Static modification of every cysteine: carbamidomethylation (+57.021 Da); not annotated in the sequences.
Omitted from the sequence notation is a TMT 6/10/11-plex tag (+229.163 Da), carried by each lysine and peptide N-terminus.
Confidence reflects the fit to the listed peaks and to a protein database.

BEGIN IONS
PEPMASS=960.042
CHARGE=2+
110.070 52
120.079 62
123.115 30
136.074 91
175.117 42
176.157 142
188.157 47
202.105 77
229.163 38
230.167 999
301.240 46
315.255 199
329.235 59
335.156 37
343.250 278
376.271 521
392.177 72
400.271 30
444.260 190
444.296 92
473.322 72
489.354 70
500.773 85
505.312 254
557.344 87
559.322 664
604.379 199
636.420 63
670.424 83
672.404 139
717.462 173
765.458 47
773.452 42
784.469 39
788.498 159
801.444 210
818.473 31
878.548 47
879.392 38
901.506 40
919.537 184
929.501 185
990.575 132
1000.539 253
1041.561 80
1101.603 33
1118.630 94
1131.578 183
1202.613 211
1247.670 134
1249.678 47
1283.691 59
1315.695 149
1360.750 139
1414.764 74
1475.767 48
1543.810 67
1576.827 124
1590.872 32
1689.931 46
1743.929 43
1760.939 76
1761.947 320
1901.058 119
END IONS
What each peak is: {"y1 +K": 376.27, "y2 +E": 505.31, "y3 +V": 604.38, "y4 +L": 717.46, "y5 +A": 788.50, "y6 +M": 919.54, "y7 +A": 990.58, "y8 +Q": 1118.63, "y9 +E": 1247.67, "y10 +I": 1360.75, "y11 +D": 1475.77, "y12 +T": 1576.83, "b1 +L": 343.25, "b2 +T": 444.30, "b3 +D": 559.32, "b4 +I": 672.40, "b5 +E": 801.44, "b6 +Q": 929.50, "b7 +A": 1000.54, "b8 +M": 1131.58, "b9 +A": 1202.61, "b10 +L": 1315.70, "b11 +V": 1414.76, "b12 +E": 1543.81, "y8-NH3": 1101.60, "a1": 315.26, "a5": 773.45, "a6": 901.51, "tag ion": 230.17}
Best candidate: LTDIEQAMALVEK, 50%; or ITDIEQAMALVEK, 50%

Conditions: Taxon: Nematostella vectensis. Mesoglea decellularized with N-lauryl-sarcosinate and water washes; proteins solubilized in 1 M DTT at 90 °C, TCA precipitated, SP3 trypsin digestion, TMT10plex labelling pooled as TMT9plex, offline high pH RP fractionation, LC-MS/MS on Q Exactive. The sample: material: decellularized mesoglea (extracellular matrix). Protease: trypsin. For these measurements the instrument was Q Exactive.